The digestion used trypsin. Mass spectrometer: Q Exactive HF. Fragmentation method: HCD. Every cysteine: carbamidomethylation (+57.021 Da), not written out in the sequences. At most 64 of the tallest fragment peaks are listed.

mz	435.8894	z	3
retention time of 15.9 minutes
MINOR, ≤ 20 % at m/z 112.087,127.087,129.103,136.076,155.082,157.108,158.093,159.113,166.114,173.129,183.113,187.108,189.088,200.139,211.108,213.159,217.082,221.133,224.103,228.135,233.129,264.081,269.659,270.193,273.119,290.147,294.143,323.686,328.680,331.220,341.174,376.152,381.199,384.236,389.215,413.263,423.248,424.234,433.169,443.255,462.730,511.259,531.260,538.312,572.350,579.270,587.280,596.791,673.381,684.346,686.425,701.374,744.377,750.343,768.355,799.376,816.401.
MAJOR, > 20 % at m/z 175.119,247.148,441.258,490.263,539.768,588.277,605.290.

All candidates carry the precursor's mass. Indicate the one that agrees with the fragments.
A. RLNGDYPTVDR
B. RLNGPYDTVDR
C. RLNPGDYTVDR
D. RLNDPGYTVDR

Answer: B

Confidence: 0.99
Assigned peaks: {"R-NH3 immonium": 112.087, "b2-NH3^2": 127.087, "Y immonium": 136.076, "int. GP": 155.082, "y1-H2O": 157.108, "y1-NH3": 158.093, "y1": 175.119, "int. DT-CO": 189.088, "int. LN-CO": 200.139, "int. DT": 217.082, "b4^2": 221.133, "int. LN": 228.135, "b5^2": 269.659, "b2": 270.193, "y2-NH3": 273.119, "y2": 290.147, "y5-H2O^2": 294.143, "int. PYD": 376.152, "b3": 384.236, "y3": 389.215, "a4": 413.263, "b4-H2O": 423.248, "b4-NH3": 424.234, "b4": 441.258, "y4": 490.263, "b5": 538.312, "y5-H2O": 587.280, "y5": 605.290, "a6": 673.381, "b6-NH3": 684.346, "b6": 701.374, "y6-H2O": 750.343, "y6": 768.355, "b7-NH3": 799.376, "b7": 816.401}